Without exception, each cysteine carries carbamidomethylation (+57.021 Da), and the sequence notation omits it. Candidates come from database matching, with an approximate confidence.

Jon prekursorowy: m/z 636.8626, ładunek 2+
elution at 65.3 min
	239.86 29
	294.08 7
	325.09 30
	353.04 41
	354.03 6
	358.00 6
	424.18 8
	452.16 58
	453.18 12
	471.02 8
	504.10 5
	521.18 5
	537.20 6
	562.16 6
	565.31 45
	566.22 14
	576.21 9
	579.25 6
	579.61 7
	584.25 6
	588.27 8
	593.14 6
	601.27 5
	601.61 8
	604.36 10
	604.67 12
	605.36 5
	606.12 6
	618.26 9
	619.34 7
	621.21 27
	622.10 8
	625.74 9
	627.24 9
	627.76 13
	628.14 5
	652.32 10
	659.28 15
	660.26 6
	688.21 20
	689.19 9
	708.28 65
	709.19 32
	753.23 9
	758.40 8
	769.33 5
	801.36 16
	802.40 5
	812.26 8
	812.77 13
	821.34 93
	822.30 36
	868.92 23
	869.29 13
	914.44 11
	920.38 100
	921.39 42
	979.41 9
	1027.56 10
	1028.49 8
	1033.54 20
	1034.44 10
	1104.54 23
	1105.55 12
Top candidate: PAAIVISPTEFK - firm
PTMs: none; Precursor error: -1.5 ppm; Bond coverage: 8 of 11; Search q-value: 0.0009; Observed mass: 1271.711 Da; Stretches of unproven order: P8-E10, F11-K12
Fragment matches: {"920.38": "y8", "821.34": "y7", "708.28": "y6", "452.16": "b5", "565.31": "b6", "921.39": "y8 isotope", "353.04": "b4", "822.30": "y7 isotope", "709.19": "y6 isotope", "325.09": "a4", "621.21": "y5", "1104.54": "y10", "1033.54": "y9", "566.22": "b6 isotope", "627.76": "prec-H2O²⁺", "1105.55": "y10 isotope", "453.18": "b5 isotope", "1034.44": "y9 isotope", "652.32": "b7", "979.41": "b10", "622.10": "y5 isotope", "424.18": "a5", "588.27": "y11²⁺", "294.08": "y2", "354.03": "b4 isotope", "537.20": "a6", "579.25": "y11-H2O²⁺"}

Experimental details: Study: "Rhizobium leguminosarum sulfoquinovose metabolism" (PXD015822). Derived from Rhizobium cf. leguminosarum. Proteins were subjected to digestion with trypsin. MS instrument: LTQ Orbitrap Elite | fragmentation: CID. The fragment scans are low resolution (about ±0.5 m/z).